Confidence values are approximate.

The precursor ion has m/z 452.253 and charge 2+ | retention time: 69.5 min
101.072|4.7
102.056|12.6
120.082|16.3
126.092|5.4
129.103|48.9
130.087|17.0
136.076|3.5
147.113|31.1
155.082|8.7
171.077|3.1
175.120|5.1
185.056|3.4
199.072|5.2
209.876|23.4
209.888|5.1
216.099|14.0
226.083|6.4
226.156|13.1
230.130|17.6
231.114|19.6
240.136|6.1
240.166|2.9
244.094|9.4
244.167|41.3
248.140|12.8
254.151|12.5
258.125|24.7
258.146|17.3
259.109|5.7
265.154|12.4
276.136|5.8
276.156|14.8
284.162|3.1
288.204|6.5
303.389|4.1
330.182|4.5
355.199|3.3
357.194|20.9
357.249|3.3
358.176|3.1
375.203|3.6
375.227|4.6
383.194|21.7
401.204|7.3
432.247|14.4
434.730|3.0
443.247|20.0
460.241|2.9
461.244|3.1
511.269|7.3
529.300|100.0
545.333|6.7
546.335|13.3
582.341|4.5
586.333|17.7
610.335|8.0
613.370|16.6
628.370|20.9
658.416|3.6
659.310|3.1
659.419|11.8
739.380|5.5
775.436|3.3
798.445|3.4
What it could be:
#1 QFVPGVEK | 0.99
PTMs: none; Theoretical neutral mass: 902.4862 Da; Cleavages seen: 7 of 7; From protein: Elongation factor G, mitochondrial (mEFG1, Q9VM33); Residues: 575-582; Taxon: Drosophila melanogaster; Measured neutral mass: 902.491 Da; Residues whose order the peaks leave open: none
Identified fragments: {"529.300": "y5", "129.103": "y1-H2O", "147.113": "y1", "258.125": "b2-H2O", "383.194": "internal-PGVE", "357.194": "b3-H2O", "628.370": "y6", "443.247": "precursor-H2O++", "258.146": "y2-H2O", "130.087": "y1-NH3", "120.082": "imm(F)", "276.156": "y2", "432.247": "y4", "248.140": "a2", "102.056": "imm(E)", "254.151": "internal-VPG", "265.154": "y5++", "155.082": "internal-PG", "610.335": "b6-H2O", "511.269": "b5-H2O", "276.136": "b2", "259.109": "b2-NH3", "739.380": "b7-H2O", "101.072": "a1", "375.227": "y3", "375.203": "b3", "775.436": "y7", "358.176": "b3-NH3"}

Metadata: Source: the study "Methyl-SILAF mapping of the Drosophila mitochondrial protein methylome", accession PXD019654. The sample was obtained from Drosophila melanogaster. Proteins were proteolysed with trypsin. Fragmented using HCD.